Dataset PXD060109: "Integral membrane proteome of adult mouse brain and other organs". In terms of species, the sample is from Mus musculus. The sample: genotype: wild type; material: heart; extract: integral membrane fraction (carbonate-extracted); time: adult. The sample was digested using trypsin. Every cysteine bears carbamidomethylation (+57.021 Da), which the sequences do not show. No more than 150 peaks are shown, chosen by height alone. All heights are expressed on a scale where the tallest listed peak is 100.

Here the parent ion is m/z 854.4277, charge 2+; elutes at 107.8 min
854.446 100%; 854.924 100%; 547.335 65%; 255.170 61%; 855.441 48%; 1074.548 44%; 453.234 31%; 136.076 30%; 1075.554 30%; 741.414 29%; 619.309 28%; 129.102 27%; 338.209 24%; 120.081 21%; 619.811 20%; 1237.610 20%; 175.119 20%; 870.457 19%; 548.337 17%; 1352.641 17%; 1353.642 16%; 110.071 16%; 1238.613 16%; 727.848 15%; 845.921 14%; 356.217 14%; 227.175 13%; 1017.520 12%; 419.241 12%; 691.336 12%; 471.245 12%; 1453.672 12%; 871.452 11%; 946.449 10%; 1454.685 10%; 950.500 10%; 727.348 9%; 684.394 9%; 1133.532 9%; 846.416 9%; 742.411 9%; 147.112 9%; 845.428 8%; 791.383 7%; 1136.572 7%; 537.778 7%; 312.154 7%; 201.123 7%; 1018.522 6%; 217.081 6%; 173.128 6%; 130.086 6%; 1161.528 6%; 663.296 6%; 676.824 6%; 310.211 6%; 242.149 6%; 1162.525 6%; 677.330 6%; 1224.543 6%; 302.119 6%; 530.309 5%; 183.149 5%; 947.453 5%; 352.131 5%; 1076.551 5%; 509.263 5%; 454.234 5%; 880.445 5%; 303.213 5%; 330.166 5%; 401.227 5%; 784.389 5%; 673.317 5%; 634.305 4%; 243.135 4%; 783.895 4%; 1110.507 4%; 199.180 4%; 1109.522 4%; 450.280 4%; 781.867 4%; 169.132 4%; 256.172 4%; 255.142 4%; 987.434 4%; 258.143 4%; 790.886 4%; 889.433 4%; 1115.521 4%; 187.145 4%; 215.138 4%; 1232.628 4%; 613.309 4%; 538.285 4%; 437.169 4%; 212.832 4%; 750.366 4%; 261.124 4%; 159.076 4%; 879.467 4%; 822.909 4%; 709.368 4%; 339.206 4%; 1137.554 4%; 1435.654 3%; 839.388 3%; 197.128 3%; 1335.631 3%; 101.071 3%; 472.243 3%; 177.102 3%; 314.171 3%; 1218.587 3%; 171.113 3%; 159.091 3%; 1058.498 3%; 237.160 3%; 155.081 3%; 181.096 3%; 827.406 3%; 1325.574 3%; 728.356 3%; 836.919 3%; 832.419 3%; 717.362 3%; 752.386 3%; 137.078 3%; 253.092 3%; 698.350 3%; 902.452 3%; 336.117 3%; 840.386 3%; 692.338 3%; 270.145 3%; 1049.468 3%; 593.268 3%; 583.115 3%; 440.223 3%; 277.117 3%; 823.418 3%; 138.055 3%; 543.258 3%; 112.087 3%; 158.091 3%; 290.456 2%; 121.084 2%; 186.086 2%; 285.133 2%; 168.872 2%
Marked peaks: 547.335 is y4, 255.170 is b2, 1074.548 is y9, 453.234 is b4-H2O, 136.076 is imm(Y), 1075.554 is y9 isotope, 741.414 is y6, 619.309 is y10^2, 129.102 is y1-H2O, 338.209 is b3-H2O, 120.081 is imm(F), 619.811 is y10^2 isotope, 1237.610 is y10, 870.457 is y7, 548.337 is y4 isotope, 1352.641 is y11, 1353.642 is y11 isotope, 110.071 is imm(H), 1238.613 is y10 isotope, 727.848 is y12^2 isotope, 845.921 is prec-NH3^2, 356.217 is b3, 227.175 is a2, 1017.520 is y8, 691.336 is b6, 471.245 is b4, 1453.672 is y12, 871.452 is y7 isotope, 1454.685 is y12 isotope, 727.348 is y12^2, 684.394 is y5, 1133.532 is a10, 846.416 is prec-NH3^2 isotope, 742.411 is y6 isotope, 147.112 is y1, 845.428 is prec-H2O^2, 537.778 is y9^2, 312.154 is internal LTD-H2O, 1018.522 is y8 isotope, 217.081 is internal TD, 130.086 is y1-NH3, 1161.528 is b10, 676.824 is y11^2, 1162.525 is b10 isotope, 677.330 is y11^2 isotope, 530.309 is y4-NH3, 1076.551 is y9 2nd isotope, 509.263 is y8^2, 454.234 is b4-H2O isotope, 303.213 is y2, 330.166 is internal LTD, 401.227 is internal PFR, 673.317 is b6-H2O, 634.305 is b5, 783.895 is y13^2, 450.280 is y3, 256.172 is b2 isotope, 187.145 is internal LT-CO, 215.138 is internal LT, 538.285 is internal HPFR, 437.169 is internal TDYG, 1435.654 is y12-H2O, 197.128 is internal LT-H2O, 1335.631 is y11-NH3, 237.160 is b2-H2O, 728.356 is y12^2 2nd isotope, 137.078 is imm(Y) isotope, 336.117 is internal DYG, 692.338 is b6 isotope, 277.117 is internal FE, 112.087 is imm(R-NH3), 121.084 is imm(F) isotope
Plausible peptides:
  (fo)-ILTDYGFEGHPFRK | good, 90%
Formula: C80H114N20O22 | Monoisotopic mass: 1706.8417 Da | Precursor error: -0.5 ppm | Cleavages seen: 13 of 13 | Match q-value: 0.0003 | From protein: NADH dehydrogenase [ubiquinone] iron-sulfur protein 3, mitochondrial (Ndufs3, Q9DCT2) | Protein positions: 186-199 | Precursor neutral mass: 1706.841 Da | Order not fixed by the main ion series: none